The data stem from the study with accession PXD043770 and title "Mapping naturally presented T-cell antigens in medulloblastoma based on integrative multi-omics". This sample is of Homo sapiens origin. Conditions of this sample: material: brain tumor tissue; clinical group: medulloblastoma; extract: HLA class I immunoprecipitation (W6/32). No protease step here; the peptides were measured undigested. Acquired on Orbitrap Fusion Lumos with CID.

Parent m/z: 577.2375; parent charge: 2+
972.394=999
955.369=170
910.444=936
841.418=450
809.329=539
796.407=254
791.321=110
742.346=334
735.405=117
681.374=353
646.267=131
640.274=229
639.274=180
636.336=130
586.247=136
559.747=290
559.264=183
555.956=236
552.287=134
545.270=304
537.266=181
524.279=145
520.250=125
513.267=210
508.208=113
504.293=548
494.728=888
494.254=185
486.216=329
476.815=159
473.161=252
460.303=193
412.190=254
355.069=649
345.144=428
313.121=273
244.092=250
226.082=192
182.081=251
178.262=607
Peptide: NVTDDTYYY
ID confidence: good, 90%
PTMs: none; Theoretical neutral mass: 1152.4611 Da; Mass error: -0.6 ppm; Source protein: DnaJ homolog subfamily C member 18 (DNAJC18, Q9H819); Protein's organism: Homo sapiens; Stretches of unproven order: N1-T6
Assigned peaks:
972.394=999 "b8"
955.369=170 "b8-NH3"
910.444=936 "n/a"
841.418=450 "n/a"
809.329=539 "b7"
796.407=254 "n/a"
791.321=110 "b7-H2O"
742.346=334 "n/a"
735.405=117 "n/a"
681.374=353 "n/a"
646.267=131 "b6"
640.274=229 "n/a"
639.274=180 "n/a"
636.336=130 "n/a"
586.247=136 "n/a"
559.747=290 "n/a"
559.264=183 "n/a"
555.956=236 "n/a"
552.287=134 "n/a"
545.270=304 "n/a"
537.266=181 "n/a"
524.279=145 "n/a"
520.250=125 "n/a"
513.267=210 "n/a"
508.208=113 "y3"
504.293=548 "n/a"
494.728=888 "n/a"
494.254=185 "n/a"
486.216=329 "n/a"
476.815=159 "n/a"
473.161=252 "n/a"
460.303=193 "n/a"
412.190=254 "n/a"
355.069=649 "n/a"
345.144=428 "y2"
313.121=273 "n/a"
244.092=250 "n/a"
226.082=192 "n/a"
182.081=251 "y1"
178.262=607 "n/a"